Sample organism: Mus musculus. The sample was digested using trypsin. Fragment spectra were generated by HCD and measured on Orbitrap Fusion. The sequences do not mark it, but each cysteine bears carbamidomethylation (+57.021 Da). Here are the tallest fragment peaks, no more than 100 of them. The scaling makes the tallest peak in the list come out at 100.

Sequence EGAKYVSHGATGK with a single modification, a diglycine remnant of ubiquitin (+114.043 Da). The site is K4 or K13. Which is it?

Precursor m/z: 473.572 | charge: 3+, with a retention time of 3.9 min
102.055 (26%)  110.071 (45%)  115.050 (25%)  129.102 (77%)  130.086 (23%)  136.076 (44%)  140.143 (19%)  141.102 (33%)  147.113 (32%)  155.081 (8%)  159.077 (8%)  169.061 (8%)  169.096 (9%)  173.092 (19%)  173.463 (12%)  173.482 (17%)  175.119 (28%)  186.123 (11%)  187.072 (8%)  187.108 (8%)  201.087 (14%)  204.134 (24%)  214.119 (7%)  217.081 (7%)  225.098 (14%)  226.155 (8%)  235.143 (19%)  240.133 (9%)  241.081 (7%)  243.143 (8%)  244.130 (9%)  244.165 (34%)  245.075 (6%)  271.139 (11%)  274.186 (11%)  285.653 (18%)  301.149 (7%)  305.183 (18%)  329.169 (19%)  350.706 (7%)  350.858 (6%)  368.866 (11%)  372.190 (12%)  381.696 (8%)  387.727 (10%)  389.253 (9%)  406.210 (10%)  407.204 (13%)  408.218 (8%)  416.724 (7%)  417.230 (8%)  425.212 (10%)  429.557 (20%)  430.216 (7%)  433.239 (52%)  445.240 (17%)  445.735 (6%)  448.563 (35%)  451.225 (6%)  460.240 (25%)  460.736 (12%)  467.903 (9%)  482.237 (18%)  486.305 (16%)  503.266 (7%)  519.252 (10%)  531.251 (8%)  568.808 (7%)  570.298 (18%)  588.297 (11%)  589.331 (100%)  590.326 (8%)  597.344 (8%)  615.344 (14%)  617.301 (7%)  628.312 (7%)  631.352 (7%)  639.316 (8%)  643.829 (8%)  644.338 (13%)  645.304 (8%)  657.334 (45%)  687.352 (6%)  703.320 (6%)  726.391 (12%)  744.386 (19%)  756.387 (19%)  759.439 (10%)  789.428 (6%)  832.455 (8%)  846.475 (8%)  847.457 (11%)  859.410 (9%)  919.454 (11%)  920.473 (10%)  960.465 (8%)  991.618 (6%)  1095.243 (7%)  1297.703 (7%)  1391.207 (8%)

The modification sits at K4, so the peptide is EGAK[GG]YVSHGATGK. y1 at 147.113, y5 at 433.239 and y7 at 657.334 can be explained by K4 but not by K13.

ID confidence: high, 99%
Peak assignments: 147.113 (y1), 204.134 (y2), 305.183 (y3), 433.239 (y5), 570.298 (y6), 285.653 (y6++), 657.334 (y7), 329.169 (y7++), 756.387 (y8), 919.454 (y9), 460.240 (y9++), 187.072 (b2), 381.696 (b6++), 425.212 (b7++), 129.102 (y1-H2O), 130.086 (y1-NH3), 186.123 (y2-H2O), 187.108 (y2-NH3), 639.316 (y7-H2O), 451.225 (y9-H2O++), 169.061 (b2-H2O), 482.237 (b4-H2O), 645.304 (b5-H2O), 102.055 (a1), 159.077 (a2), 467.903 (parent-NH3+++), 110.071 (immonium H), 136.076 (immonium Y)